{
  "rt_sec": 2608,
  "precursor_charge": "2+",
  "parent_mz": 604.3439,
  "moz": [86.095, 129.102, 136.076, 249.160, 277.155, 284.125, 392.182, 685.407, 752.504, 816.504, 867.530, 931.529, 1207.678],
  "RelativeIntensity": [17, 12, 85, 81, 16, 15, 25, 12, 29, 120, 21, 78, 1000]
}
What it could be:
1. YIDPAIM[Oxidation]KKL | toss-up
2. LYDAGVKRKGT | long shot
More than one peptide fits the precursor and some of the fragments.
Interpreted peaks for the leading candidate:
1207.678	prec
816.504	y7
136.076	imm(Y)
249.160	a2
931.529	y8
752.504	y7-CH4SO
392.182	b3
867.530	y8-CH4SO
86.095	imm(L/I)
277.155	b2
284.125	internal-DPA
685.407	internal-PAIM[Oxidation]KK

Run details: Species of origin: Homo sapiens. Experimental condition: run type: fraction series; strain: SK-N-MC expressing HLA-A*02:01; material: cells; health: Ewing sarcoma; treatment: untreated; extract: HLA class I peptides (bb7.2 immunoprecipitation); fraction: 4. Digestion protocol: none (no protease). MS instrument: Orbitrap Fusion.